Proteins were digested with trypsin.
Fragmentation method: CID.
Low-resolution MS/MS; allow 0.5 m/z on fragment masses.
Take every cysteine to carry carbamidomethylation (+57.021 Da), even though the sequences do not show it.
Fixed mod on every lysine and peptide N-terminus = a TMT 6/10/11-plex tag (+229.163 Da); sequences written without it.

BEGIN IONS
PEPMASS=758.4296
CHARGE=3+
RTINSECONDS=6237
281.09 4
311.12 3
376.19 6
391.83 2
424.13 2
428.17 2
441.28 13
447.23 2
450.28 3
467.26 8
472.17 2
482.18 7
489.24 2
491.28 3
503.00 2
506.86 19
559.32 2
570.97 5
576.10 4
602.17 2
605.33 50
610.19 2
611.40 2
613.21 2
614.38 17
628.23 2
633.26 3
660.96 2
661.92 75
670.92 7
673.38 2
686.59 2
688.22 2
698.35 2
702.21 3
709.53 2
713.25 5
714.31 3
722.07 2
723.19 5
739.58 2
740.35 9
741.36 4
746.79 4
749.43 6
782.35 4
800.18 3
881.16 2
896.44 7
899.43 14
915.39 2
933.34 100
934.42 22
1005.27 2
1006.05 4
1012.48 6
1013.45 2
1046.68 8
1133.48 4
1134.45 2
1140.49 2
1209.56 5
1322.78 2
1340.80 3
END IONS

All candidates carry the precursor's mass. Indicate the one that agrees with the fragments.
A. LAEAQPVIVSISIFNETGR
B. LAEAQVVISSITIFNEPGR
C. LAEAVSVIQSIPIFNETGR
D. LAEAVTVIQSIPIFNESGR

Final answer: C, LAEAVSVIQSIPIFNETGR. b and y ions matched to peaks: 4 for A, 7 for B, 14 for C and 3 for D.

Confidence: 0.99
What each peak is: 441.28 (b7-H2O++), 467.26 (y8++), 506.86 (b8++), 576.10 (y5), 605.33 (b10-H2O++), 614.38 (b10++ or b4), 661.92 (b11-H2O++), 670.92 (b11++), 713.25 (b5), 723.19 (y6), 782.35 (b6-H2O), 899.43 (b7), 933.34 (y8), 934.42 (y8 isotope), 1012.48 (b8), 1013.45 (b8 isotope), 1133.48 (y10), 1134.45 (y10 isotope), 1140.49 (b9), 1209.56 (b10-H2O), 1340.80 (b11)